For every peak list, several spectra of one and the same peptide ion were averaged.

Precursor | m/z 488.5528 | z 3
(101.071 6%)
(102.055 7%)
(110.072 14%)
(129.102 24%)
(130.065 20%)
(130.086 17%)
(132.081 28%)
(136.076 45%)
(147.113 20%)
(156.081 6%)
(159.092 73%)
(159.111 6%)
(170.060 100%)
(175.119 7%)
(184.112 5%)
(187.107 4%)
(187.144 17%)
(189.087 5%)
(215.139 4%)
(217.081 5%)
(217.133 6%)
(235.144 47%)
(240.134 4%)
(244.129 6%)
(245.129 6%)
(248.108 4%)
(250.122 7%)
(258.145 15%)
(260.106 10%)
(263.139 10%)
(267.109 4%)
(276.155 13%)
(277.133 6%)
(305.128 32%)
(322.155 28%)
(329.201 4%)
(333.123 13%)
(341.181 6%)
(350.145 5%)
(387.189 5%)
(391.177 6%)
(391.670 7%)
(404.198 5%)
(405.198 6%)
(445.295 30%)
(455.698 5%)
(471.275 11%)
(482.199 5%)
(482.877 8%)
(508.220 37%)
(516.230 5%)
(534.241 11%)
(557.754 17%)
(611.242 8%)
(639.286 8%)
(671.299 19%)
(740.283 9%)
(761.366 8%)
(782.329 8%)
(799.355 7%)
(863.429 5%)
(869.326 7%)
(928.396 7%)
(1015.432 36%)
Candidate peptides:
  WYVSEQHEEEK (confidence 0.99)
PTMs: none
Theoretical neutral mass: 1462.6365 Da
Bonds covered: 10 of 10
Taxon: Escherichia coli
Marked peaks:
(101.071 6%) imm. Q
(102.055 7%) imm. E
(110.072 14%) imm. H
(129.102 24%) y1-H2O
(130.065 20%) none
(130.086 17%) y1-NH3
(132.081 28%) none
(136.076 45%) imm. Y
(147.113 20%) y1
(156.081 6%) none
(159.092 73%) imm. W
(159.111 6%) internal VS-CO
(170.060 100%) none
(175.119 7%) none
(184.112 5%) none
(187.107 4%) internal VS
(187.144 17%) none
(189.087 5%) internal SE-CO
(215.139 4%) none
(217.081 5%) internal SE
(217.133 6%) none
(235.144 47%) internal YV-CO
(240.134 4%) none
(244.129 6%) none
(245.129 6%) none
(248.108 4%) none
(250.122 7%) none
(258.145 15%) y2-H2O
(260.106 10%) none
(263.139 10%) internal YV
(267.109 4%) internal HE
(276.155 13%) y2
(277.133 6%) none
(305.128 32%) none
(322.155 28%) a2
(329.201 4%) none
(333.123 13%) none
(341.181 6%) none
(350.145 5%) none
(387.189 5%) y3-H2O
(391.177 6%) y6-H2O 2+
(391.670 7%) y6-NH3 2+
(404.198 5%) none
(405.198 6%) y3
(445.295 30%) none
(455.698 5%) y7-H2O 2+
(471.275 11%) none
(482.199 5%) internal SEQH
(482.877 8%) parent-NH3 3+
(508.220 37%) y8 2+
(516.230 5%) y4-H2O
(534.241 11%) y4
(557.754 17%) y9 2+
(611.242 8%) none
(639.286 8%) y10 2+
(671.299 19%) y5
(740.283 9%) none
(761.366 8%) none
(782.329 8%) y6-NH3
(799.355 7%) y6
(863.429 5%) none
(869.326 7%) none
(928.396 7%) y7
(1015.432 36%) y8

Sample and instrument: Biological source: Escherichia coli. Fragmentation was done with HCD.